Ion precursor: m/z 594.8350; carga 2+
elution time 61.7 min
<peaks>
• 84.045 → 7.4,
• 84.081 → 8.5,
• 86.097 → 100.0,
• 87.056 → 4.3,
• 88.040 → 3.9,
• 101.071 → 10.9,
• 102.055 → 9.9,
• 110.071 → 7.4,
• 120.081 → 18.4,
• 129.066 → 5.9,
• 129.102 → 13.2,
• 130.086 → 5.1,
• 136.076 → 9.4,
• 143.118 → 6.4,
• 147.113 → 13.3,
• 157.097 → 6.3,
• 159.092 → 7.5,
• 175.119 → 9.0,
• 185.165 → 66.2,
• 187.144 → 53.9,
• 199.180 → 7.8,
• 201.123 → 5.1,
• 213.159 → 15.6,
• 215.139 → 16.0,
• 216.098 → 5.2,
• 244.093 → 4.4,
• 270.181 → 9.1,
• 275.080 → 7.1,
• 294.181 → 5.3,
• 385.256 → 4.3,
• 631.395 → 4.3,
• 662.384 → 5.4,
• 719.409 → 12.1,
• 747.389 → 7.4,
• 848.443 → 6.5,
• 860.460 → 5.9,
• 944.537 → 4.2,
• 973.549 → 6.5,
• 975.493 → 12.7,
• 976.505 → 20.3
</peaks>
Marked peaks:
147.11,y1+
294.18,y2+
662.38,y6+
719.41,y7+
848.44,y8+
976.51,y10+
213.16,b2+
270.18,b3+
129.10,y1-H2O+
130.09,y1-NH3+
185.17,a2+
101.07,GA-CO internal
129.07,GA internal
157.10,VG internal
84.05,immonium E-H2O
84.08,immonium K-NH3
86.10,immonium L/I
102.06,immonium E
120.08,immonium F
Possible identities:
  LVGAEGPSALFK 99%
Calculated mass: 1187.6550 Da
Mass error: +0.4 ppm
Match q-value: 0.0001
Protein's organism: Phaeocystis antarctica
Measured neutral mass: 1187.655 Da

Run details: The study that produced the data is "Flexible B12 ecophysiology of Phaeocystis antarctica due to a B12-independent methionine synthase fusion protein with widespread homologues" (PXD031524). Species: Phaeocystis antarctica. The digesting enzyme was trypsin. What were the spectra measured on? Q Exactive.